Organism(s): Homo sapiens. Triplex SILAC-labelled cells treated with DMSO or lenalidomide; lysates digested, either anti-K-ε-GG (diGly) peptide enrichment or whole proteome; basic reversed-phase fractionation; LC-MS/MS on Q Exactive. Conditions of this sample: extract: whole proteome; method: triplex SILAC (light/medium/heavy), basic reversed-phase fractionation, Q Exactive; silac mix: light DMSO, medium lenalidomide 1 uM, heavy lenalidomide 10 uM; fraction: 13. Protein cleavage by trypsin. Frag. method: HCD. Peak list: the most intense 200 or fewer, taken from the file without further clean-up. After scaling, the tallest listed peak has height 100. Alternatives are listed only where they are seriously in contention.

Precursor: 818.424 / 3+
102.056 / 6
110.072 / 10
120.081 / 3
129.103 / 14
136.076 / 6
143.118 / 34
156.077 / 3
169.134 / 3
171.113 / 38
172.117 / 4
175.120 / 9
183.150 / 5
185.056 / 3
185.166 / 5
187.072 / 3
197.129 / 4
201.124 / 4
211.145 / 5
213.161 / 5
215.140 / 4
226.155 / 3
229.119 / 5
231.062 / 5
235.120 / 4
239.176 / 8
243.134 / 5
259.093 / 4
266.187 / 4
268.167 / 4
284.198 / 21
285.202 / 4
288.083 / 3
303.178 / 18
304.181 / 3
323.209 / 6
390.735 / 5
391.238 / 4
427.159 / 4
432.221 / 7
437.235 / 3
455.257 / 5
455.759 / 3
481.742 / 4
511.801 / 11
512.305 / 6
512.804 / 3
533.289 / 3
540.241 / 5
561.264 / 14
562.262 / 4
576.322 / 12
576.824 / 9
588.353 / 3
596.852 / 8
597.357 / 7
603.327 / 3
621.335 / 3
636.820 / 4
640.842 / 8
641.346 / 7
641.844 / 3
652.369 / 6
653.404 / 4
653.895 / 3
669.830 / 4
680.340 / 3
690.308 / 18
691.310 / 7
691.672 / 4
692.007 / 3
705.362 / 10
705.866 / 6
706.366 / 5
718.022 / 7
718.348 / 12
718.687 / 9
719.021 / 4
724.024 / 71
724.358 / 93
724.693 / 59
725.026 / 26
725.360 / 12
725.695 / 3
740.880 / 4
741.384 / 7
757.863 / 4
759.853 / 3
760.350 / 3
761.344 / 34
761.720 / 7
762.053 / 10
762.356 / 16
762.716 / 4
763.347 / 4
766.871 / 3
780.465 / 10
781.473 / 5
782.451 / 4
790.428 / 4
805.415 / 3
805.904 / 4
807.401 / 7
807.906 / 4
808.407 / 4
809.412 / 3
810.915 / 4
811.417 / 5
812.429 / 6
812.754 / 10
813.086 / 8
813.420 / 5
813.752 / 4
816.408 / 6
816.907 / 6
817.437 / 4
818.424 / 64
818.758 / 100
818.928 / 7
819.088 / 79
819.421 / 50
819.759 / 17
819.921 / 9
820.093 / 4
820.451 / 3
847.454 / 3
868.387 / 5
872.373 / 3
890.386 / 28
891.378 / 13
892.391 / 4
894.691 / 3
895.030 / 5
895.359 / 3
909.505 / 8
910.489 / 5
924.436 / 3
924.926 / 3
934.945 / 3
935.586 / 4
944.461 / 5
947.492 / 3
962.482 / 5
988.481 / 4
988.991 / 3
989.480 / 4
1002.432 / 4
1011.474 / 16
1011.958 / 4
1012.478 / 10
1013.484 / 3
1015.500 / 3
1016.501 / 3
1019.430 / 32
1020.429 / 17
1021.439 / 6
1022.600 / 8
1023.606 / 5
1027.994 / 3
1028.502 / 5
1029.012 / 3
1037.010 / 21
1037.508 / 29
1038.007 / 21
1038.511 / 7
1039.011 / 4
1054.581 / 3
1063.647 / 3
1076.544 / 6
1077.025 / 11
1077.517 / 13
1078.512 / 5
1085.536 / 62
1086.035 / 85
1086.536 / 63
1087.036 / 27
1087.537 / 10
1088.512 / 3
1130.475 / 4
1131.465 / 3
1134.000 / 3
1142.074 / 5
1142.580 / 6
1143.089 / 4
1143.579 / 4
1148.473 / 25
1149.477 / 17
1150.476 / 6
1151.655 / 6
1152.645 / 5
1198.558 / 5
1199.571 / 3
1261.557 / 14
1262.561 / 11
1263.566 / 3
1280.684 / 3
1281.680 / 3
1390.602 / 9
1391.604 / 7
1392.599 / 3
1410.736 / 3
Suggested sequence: GILPPKESLKELEEEAEEEQR (confidence 0.99)
Theoretical neutral mass: 2452.2333 Da
Explained intensity: 67%
Measured neutral mass: 2452.250 Da
Stretches of unproven order: G1-I2, E7-L9
Peak assignments: 818.758 is precursor+++ 13C, 724.358 is y18+++ 13C, 1086.035 is y18++ 13C, 819.088 is precursor+++ 13C2, 724.024 is y18+++, 818.424 is precursor+++, 1086.536 is y18++ 13C2, 1085.536 is y18++, 724.693 is y18+++ 13C2, 819.421 is precursor+++ 13C3, 171.113 is b2+, 143.118 is a2+, 761.344 is y6+, 1019.430 is y8+, 1037.508 is y17++ 13C, 890.386 is y7+, 1087.036 is y18++ 13C3, 725.026 is y18+++ 13C3, 1148.473 is y9+, 284.198 is b3+, 1037.010 is y17++, 1038.007 is y17++ 13C2, 303.178 is y2+, 690.308 is y5+, 1149.477 is y9+ 13C, 1020.429 is y8+ 13C, 1261.557 is y10+, 561.264 is y4+, 1077.025 is y18-NH3++, 1262.561 is y10+ 13C, 762.053 is y19+++ 13C, 175.120 is y1+, 1390.602 is y11+, 596.852 is b11++, 1391.604 is y11+ 13C, 432.221 is y3+, 761.720 is y19+++, 1038.511 is y17++ 13C3, 597.357 is b11++ 13C, 691.310 is y5+ 13C, 1021.439 is y8+ 13C2, 652.369 is internal-PPKESL, 323.209 is internal-PPK, 1150.476 is y9+ 13C2, 102.056 is E immonium, 1142.580 is y19++ 13C, 183.150 is internal-LP-CO, 1028.502 is y17-NH3++, 1142.074 is y19++, 243.134 is internal-EL, 211.145 is internal-LP, 215.140 is internal-EL-CO, 1143.089 is y19++ 13C2, 266.187 is b3-H2O+, 285.202 is b3+ 13C, 172.117 is b2+ 13C, 201.124 is internal-SL, 988.481 is y16++, 259.093 is internal-EE, 562.262 is y4+ 13C, 1392.599 is y11+ 13C2, 924.436 is y15++, 1063.647 is b10+, 1263.566 is y10+ 13C2, 1029.012 is y17-NH3++ 13C, 872.373 is y7-H2O+, 760.350 is y12++ 13C, 226.155 is internal-PK, 304.181 is y2+ 13C, 1027.994 is y17-H2O++, 759.853 is y12++